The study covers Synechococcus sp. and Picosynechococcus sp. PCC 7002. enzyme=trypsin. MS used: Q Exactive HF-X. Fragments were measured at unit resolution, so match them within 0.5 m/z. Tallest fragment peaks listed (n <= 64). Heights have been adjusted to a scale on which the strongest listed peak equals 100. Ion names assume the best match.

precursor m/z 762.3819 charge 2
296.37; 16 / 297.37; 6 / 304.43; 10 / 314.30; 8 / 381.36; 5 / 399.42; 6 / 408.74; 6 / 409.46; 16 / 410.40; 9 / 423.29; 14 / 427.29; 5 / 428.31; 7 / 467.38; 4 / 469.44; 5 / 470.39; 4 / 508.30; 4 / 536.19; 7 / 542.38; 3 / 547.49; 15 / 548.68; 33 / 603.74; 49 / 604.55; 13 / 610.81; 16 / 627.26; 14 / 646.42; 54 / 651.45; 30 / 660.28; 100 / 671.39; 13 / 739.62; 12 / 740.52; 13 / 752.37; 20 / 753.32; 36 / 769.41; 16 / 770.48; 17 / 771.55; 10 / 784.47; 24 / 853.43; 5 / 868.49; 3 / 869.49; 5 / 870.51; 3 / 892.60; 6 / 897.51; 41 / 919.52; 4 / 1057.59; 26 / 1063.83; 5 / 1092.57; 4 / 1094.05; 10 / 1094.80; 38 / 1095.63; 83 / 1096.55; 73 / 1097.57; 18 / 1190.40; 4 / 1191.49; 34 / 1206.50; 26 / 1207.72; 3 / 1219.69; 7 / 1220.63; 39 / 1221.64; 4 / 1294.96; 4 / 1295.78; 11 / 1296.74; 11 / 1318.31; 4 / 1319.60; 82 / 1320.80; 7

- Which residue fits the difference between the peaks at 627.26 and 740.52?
  The distance between the peaks is 113.26, which fits the residue mass of leucine or isoleucine (L/I), 113.08.

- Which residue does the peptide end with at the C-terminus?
  The residue is tryptophan (W).

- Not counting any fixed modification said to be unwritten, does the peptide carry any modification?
  Yes. Modification entry: carbamidomethylation on C10.

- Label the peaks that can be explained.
  627.26	y4
740.52	y5
853.43	y6
1096.55	y9
428.31	b4
542.38	b6
671.39	b7
784.47	b8
897.51	b9
1057.59	b10
1220.63	b11
610.81	b11++
1319.60	b12
660.28	b12++
869.49	a9
753.32	precursor-H2O++
1097.57	y9 isotope
1221.64	b11 isotope
1320.80	b12 isotope

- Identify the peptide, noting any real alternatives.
  1) KEGIGGEILC[+57.0215]YVW: confident

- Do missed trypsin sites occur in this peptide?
  1, C-terminal to K1.